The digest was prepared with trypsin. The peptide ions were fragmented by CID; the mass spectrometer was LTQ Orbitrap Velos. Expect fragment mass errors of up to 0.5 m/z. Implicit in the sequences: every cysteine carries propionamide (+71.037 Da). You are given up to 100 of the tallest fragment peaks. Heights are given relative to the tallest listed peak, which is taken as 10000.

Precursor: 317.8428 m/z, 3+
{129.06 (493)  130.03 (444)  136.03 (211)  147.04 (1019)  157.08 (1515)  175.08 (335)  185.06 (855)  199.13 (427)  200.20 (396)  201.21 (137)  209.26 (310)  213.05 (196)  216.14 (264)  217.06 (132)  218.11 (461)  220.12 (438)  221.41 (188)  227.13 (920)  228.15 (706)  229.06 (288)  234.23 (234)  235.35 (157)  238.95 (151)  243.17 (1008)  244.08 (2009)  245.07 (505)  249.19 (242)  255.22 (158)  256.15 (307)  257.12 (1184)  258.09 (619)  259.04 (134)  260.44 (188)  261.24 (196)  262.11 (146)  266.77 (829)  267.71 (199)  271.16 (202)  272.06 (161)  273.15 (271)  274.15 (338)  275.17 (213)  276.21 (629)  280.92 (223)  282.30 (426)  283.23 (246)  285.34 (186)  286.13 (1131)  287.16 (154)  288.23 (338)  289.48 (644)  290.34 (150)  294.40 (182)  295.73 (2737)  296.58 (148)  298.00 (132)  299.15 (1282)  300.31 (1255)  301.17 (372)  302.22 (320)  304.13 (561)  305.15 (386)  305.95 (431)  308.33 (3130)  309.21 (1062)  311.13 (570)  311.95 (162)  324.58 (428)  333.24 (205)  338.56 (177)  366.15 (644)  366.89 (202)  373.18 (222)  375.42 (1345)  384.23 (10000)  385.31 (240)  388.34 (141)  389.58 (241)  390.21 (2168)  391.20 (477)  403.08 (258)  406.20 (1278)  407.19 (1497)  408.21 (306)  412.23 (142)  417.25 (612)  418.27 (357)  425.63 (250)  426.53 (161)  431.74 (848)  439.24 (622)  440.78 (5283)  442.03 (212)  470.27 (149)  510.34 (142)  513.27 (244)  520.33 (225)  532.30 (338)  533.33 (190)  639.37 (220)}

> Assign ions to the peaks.
imm Y	136.03
y1	147.04
a2 or b3^2+	157.08
b2	185.06
b5^2+	257.12
y6^2+	384.23
y7-18^2+	431.74
y3	439.24
y7^2+	440.78
b5	513.27

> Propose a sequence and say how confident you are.
ALKEAYEK (0.99)

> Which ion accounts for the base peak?
m/z 384.23: y6^2+, the last 6 residues (KEAYEK), charge 2+.

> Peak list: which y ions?
y1, y3, y6 and y7.